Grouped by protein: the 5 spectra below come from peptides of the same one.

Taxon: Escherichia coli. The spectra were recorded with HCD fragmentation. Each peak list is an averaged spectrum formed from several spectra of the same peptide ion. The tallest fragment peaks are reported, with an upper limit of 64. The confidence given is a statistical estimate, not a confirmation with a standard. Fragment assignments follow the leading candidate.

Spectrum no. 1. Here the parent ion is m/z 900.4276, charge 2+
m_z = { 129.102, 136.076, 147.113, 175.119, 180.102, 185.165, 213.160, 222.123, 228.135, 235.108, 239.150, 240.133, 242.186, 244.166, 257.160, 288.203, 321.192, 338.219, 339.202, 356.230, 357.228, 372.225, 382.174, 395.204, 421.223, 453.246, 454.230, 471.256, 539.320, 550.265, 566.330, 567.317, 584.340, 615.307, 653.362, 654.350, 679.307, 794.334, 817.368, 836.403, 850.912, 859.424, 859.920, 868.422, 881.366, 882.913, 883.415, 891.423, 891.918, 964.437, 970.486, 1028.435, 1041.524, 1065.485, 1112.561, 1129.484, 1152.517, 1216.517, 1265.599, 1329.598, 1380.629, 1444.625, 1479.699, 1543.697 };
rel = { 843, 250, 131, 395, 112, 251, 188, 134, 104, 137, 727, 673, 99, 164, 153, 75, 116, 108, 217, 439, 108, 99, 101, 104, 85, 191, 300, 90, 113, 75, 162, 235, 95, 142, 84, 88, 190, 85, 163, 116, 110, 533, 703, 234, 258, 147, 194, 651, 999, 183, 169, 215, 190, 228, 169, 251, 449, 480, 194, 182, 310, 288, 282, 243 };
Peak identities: 175.119 y1 +R | 421.223 y3 +VM(+15.99) | 550.265 y4 +E | 679.307 y5 +E | 794.334 y6 +D | 881.366 y7 +S | 1028.435 y8 +F | 1129.484 y9 +T | 1216.517 y10 +S | 1329.598 y11 +L | 1444.625 y12 +D | 1543.697 y13 +V | 836.403 y14++ +K | 257.160 b2 +QK | 356.230 b3 +V | 471.256 b4 +D | 584.340 b5 +L | 357.228 y3-CH4SO | 615.307 y5-CH4SO | 817.368 y7-CH4SO | 964.437 y8-CH4SO | 1065.485 y9-CH4SO | 1152.517 y10-CH4SO | 1265.599 y11-CH4SO | 1380.629 y12-CH4SO | 1479.699 y13-CH4SO | 239.150 b2-H2O | 240.133 b2-NH3 | 338.219 b3-H2O | 339.202 b3-NH3 | 453.246 b4-H2O | 454.230 b4-NH3 | 566.330 b5-H2O | 567.317 b5-NH3 | 653.362 b6-H2O | 654.350 b6-NH3 | 868.422 p-CH4SO++ | 891.423 p-H2O++ | 891.918 p-NH3++ | 235.108 internal-FS
Best match: QKVDLSTFSDEEVM(+15.99)R
Probability: 99%
Other contenders: n/a

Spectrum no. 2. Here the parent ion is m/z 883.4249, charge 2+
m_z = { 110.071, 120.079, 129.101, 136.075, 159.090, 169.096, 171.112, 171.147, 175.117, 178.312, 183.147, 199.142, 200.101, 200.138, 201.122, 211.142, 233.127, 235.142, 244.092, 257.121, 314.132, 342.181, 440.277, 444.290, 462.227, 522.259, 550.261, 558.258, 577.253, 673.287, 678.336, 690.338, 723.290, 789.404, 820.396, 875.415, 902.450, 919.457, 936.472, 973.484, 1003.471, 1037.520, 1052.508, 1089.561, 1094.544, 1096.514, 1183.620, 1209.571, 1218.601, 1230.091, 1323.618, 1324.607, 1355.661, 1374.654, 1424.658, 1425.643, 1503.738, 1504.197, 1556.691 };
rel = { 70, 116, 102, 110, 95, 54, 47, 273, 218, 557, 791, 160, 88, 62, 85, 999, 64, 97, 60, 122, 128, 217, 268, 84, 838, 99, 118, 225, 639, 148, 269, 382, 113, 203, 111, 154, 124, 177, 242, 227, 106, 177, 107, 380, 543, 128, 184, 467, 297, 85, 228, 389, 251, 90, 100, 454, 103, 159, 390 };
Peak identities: 175.117 y1 +R | 462.227 y4 +GTE | 577.253 y5 +N(+0.98) | 690.338 y6 +I | 789.404 y7 +V | 936.472 y8 +F | 1037.520 y9 +T | 1094.544 y10 +G | 1323.618 y12 +DN | 1424.658 y13 +T | 211.142 b2 +PL | 342.181 b3 +M | 558.258 b5 +TD | 183.147 a2 | 120.079 imm(F)
Best match: PLMTDNGTFVIN(+0.98)GTER
Probability: 99%
Other contenders: n/a

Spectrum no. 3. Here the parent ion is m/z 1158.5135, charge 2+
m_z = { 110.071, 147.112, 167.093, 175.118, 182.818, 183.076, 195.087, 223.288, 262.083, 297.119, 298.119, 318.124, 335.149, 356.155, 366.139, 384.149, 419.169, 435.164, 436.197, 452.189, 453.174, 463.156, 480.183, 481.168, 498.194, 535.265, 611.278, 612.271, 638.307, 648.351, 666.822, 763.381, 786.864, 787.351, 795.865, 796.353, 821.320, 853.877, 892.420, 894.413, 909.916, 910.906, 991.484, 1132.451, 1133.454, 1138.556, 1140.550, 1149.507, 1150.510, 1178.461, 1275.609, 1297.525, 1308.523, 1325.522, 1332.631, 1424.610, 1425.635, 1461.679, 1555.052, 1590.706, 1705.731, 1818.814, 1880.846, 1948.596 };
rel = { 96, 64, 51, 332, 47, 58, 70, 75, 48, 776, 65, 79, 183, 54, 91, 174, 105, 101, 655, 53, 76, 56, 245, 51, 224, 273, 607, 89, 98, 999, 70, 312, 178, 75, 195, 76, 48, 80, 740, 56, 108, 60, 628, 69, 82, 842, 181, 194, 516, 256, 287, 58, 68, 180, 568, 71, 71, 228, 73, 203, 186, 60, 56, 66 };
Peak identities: 175.118 y1 +R | 335.149 y2 +C(+57.02) | 436.197 y3 +T | 535.265 y4 +V | 648.351 y5 +L | 763.381 y6 +D | 892.420 y7 +E | 991.484 y8 +V | 1138.556 y9 +F | 1275.609 y10 +H | 638.307 y10++ | 1332.631 y11 +G | 666.822 y11++ | 1461.679 y12 +E | 1590.706 y13 +E | 795.865 y13++ | 1705.731 y14 +D | 1818.814 y15 +L | 909.916 y15++ | 183.076 b2 +Q(-17.03)A | 297.119 b3 +N | 384.149 b4 +S | 498.194 b5 +N | 611.278 b6 +L | 1178.461 b11 | 1325.522 b12 +F | 1424.610 b13 +V | 1880.846 b17 | 318.124 y2-NH3 | 419.169 y3-NH3 | 786.864 y13-H2O++ | 787.351 y13-NH3++ | 366.139 b4-H2O | 480.183 b5-H2O | 481.168 b5-NH3 | 1308.523 b12-NH3 | 356.155 a4 | 1297.525 a12 | 1149.507 p-H2O++ | 167.093 internal-GH-CO | 195.087 internal-GH | 262.083 internal-TC(+57.02) | 453.174 internal-EEGH | 110.071 imm(H) | 298.119 b3 iso1 | 612.271 b6 iso1 | 796.353 y13++ iso1 | 1425.635 b13 iso1
Best match: Q(-17.03)ANSNLDEEGHFVEDLVTC(+57.02)R
Probability: 99%
Other contenders: n/a

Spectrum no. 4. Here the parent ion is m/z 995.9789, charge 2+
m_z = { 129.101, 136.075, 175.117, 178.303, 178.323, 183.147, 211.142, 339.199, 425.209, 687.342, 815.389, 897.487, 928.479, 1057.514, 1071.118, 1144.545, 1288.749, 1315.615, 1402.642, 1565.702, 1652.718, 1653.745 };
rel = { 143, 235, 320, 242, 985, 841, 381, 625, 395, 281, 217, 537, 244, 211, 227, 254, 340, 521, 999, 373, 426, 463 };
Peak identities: 175.117 y1 +R | 425.209 y3 +SY | 687.342 y5 +YV | 815.389 y6 +Q | 928.479 y7 +L | 1057.514 y8 +E | 1144.545 y9 +S | 1315.615 y11 +GN | 1402.642 y12 +S | 1565.702 y13 +Y | 1652.718 y14 +S | 211.142 b2 +PI | 339.199 b3 +Q | 1653.745 b15 | 183.147 a2 | 136.075 imm(Y)
Best match: PIQSYSGNSELQYVSYR
Probability: 99%
Other contenders: n/a

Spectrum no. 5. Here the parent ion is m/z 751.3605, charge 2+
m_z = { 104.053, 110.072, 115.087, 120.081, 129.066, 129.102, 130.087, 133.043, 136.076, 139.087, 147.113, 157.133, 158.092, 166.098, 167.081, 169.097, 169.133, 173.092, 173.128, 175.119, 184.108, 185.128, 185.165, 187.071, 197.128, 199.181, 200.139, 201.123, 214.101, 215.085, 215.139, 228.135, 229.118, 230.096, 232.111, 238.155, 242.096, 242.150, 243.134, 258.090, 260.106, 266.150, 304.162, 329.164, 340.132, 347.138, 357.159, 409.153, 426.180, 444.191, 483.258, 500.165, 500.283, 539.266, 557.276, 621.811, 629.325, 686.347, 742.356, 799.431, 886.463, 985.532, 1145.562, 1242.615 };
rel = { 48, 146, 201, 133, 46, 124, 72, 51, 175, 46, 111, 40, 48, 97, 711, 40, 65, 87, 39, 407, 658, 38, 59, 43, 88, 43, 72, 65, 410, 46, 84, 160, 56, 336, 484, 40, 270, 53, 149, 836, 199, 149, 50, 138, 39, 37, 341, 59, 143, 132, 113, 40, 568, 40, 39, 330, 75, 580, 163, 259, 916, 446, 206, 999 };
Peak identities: 175.119 y1 +R | 304.162 y2 +E | 500.283 y4 +PV | 629.325 y5 +E | 686.347 y6 +G | 799.431 y7 +L | 886.463 y8 +S | 985.532 y9 +V | 1145.562 y10 +C(+57.02) | 1242.615 y11 +P | 621.811 y11++ | 260.106 b2 +QM | 357.159 b3 +P | 158.092 y1-NH3 | 483.258 y4-NH3 | 242.096 b2-H2O | 340.132 b3-NH3 | 500.165 b4-NH3 | 232.111 a2 | 329.164 a3 | 742.356 p-H2O++ | 169.133 internal-PV-CO | 173.128 internal-SL-CO | 187.071 internal-GE | 197.128 internal-PV | 201.123 internal-SL | 229.118 internal-VE | 230.096 internal-PC(+57.02)-CO | 258.090 internal-PC(+57.02) | 347.138 internal-C(+57.02)VS | 444.191 internal-PC(+57.02)VS | 557.276 internal-PC(+57.02)VSL | 104.053 imm(M) | 133.043 imm(C(cam))
Best match: QMPC(+57.02)VSLGEPVER
Probability: 99%
Other contenders: n/a

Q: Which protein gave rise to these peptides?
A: DNA-directed RNA polymerase subunit beta (rpoB, P0A8V2).

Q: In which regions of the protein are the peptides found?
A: PIQSYSGNSELQYVSYR (58-74), PLMTDNGTFVINGTER (128-143), QANSNLDEEGHFVEDLVTCR (618-637), QMPCVSLGEPVER (767-779), QKVDLSTFSDEEVMR (1157-1171).

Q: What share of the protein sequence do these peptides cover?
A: 81 of its 1342 residues (6%).